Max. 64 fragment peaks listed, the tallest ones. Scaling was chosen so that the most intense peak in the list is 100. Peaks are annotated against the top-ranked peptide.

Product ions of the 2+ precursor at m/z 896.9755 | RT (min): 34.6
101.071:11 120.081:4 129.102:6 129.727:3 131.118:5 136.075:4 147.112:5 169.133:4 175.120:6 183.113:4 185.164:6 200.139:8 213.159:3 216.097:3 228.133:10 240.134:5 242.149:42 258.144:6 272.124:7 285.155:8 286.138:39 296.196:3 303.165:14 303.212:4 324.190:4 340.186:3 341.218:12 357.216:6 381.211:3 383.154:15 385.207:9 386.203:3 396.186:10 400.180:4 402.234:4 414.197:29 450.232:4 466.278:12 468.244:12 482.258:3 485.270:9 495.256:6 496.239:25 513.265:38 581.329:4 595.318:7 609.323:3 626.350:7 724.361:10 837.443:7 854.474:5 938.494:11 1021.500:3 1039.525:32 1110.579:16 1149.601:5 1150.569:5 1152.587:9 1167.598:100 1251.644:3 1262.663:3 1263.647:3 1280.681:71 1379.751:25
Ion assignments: y1 +K = 147.112, y2 +R = 303.212, y3 +Y = 466.278, y4 +E = 595.318, y5 +E = 724.361, y6 +I = 837.443, y7 +T = 938.494, y9 +AT = 1110.579, y10 +G = 1167.598, y11 +I = 1280.681, y12 +V = 1379.751, b3 +GDL = 286.138, b4 +Q = 414.197, b5 +V = 513.265, b6 +I = 626.350, y1-18 = 129.102, y10-17 = 1150.569, y11-18 = 1262.663, y11-17 = 1263.647, b4-18 = 396.186, b5-18 = 495.256, b5-17 = 496.239, b6-17 = 609.323, a3 = 258.144, a4 = 386.203, a5 = 485.270, internal-VI-28 = 185.164, internal-QV-28 = 200.139, internal-VI = 213.159, internal-QV = 228.133, internal-LQ = 242.149, internal-LQV = 341.218, Q immonium = 101.071, Y immonium = 136.075
Match: GDLQVIGATTIEEYRK 99%
Elemental formula: C78H129N21O27; Bonds covered: 12 of 15; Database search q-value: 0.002; Protein match: Uncharacterized protein (PCOR1329_LOCUS63360, A0ABN9W273); Location: 34-49; Neutral mass: 1791.936 Da; Residues whose order the peaks leave open: G1-L3, A8-T9

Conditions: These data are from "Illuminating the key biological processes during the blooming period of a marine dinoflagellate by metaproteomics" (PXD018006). Origin (species): Prorocentrum donghaiense. Recorded for this sample: material: cells (field phytoplankton); setting: coastal sea, dinoflagellate bloom area; extract: tryptic peptides, high-pH reversed-phase fraction. The proteins underwent trypsin digestion. The mass spectrometer used was Q Exactive HF, with HCD as the fragmentation method.